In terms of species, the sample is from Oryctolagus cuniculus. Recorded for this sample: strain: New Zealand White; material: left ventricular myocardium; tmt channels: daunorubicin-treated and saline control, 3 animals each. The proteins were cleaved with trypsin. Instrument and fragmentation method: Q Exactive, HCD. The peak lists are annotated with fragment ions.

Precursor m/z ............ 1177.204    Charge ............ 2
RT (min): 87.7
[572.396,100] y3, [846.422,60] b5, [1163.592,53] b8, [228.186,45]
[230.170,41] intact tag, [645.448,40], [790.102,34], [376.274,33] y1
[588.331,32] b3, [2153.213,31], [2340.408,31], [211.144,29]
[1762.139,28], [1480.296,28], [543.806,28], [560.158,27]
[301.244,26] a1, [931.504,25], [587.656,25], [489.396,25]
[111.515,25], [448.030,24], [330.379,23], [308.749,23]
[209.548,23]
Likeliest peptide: (tmt)-VMQEEIFGPVLPIVPVK(tmt) 0.90
Modifications: a TMT 6/10/11-plex tag on the N-terminus and a TMT 6/10/11-plex tag on K17
Monoisotopic mass: 2352.3897 Da
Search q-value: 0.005
From protein: Aldehyde dehydrogenase (ALDH3A2, A0A5F9D390)
Organism: Oryctolagus cuniculus
Neutral mass: 2352.393 Da